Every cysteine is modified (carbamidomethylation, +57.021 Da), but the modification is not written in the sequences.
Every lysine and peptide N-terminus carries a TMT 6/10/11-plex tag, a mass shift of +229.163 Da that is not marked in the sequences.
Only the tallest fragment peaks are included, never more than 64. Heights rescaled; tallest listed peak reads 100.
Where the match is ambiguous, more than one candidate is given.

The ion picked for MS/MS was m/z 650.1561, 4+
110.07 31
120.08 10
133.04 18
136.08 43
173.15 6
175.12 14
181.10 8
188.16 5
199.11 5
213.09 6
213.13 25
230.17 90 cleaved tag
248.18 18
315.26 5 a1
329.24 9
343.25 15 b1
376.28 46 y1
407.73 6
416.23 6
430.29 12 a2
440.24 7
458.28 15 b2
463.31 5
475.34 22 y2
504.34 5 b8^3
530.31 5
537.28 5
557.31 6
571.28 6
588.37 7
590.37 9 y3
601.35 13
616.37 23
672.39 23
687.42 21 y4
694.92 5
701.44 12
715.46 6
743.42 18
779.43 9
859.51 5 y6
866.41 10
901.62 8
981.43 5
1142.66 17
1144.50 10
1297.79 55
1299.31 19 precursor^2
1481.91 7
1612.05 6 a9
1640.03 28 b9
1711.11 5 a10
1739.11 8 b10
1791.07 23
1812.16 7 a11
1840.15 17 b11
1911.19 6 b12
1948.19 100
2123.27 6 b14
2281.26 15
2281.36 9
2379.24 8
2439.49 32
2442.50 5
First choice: LDLKGPKAEVTAPDVK
Probability: 99%
Alternative assignments: none found
Formula: C107[13C]16H209N23[15N]4O32
Monoisotopic mass: 2596.5975 Da
Error: -0.9 ppm
Intensity explained: 34%
Bonds covered: 10 of 15
Protein: Protein AHNAK2 (AHNAK2, Q8IVF2)
Protein's organism: Homo sapiens
Residues the ladder does not order: L3-A8

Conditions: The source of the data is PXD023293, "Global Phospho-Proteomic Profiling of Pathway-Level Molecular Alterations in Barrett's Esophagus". The sample material stems from Homo sapiens. Conditions of this sample: material: esophageal biopsy; multiplexed: Barrett's esophagus, paired adjacent normal and non-Barrett's control biopsies. The digest was prepared with trypsin. The instrument was Q Exactive HF-X. Note that fragments of known charge are reported as if singly charged.